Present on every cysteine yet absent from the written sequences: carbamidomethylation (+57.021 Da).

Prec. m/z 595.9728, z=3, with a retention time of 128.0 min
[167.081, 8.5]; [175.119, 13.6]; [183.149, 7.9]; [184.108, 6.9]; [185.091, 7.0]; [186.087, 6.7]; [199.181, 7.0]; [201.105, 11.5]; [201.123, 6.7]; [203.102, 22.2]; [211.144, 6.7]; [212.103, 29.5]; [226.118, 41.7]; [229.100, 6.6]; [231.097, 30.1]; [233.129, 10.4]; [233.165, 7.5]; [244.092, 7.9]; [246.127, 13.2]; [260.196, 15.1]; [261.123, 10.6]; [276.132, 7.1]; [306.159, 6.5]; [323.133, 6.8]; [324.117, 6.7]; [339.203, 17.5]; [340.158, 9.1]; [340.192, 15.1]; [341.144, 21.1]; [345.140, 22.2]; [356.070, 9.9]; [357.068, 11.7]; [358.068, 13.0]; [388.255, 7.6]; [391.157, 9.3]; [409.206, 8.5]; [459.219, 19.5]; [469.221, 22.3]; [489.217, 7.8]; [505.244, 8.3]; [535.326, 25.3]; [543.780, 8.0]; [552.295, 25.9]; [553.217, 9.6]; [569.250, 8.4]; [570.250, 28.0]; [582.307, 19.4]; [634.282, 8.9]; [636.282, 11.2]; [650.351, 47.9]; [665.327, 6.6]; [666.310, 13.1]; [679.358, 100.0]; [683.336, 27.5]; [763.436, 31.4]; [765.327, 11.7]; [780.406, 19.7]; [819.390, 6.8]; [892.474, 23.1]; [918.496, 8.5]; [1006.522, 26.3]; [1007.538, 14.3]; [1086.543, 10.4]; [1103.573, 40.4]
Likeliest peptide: TENPQLPNELDFQLK (prob. 0.99)
Modifications: none; Elemental formula: C79H124N20O27; Backbone bonds with an ion: 11 of 14; Protein: Small ribosomal subunit protein bS6 (rpsF, O66474); Residues: 73-87
Fragment assignments:
mz,ion
183.149,internal LP-CO
184.108,internal NP-CO
203.102,a(2)
211.144,internal LP
212.103,internal NP
226.118,internal PQ
231.097,b(2)
244.092,internal EN
260.196,y(2)
276.132,internal FQ
323.133,internal ENP-H2O
339.203,internal PQL
341.144,internal ENP
345.140,b(3)
388.255,y(3)
535.326,y(4)
543.780,y(9)-NH3^2
552.295,y(9)^2
570.250,b(5)
650.351,y(5)
665.327,b(6)-H2O
666.310,b(6)-NH3
683.336,b(6)
763.436,y(6)
892.474,y(7)
1006.522,y(8)
1086.543,y(9)-NH3
1103.573,y(9)
Likely interfering peptide: MPPYFEGGQTPLYMR, 3+, precursor 596.28. Ions: y(1) 175.119, b(2) 229.100, y(2) 306.159, y(3) 469.221, b(4) 489.217, y(4) 582.307, b(5) 636.282, y(5) 679.358, b(6) 765.327, y(6) 780.406

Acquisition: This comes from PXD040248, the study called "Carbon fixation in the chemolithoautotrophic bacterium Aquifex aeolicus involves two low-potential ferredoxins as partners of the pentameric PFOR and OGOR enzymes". The sample originates from Aquifex aeolicus. Conditions of this sample: strain: VF5; material: cells; medium: SME mineral medium with thiosulfate under H2/CO2; time: late exponential phase; extract: total protein extract (5% SDS), S-Trap digestion. Digestion of the proteins employed trypsin. Precursors were fragmented using HCD; instrument: Q Exactive.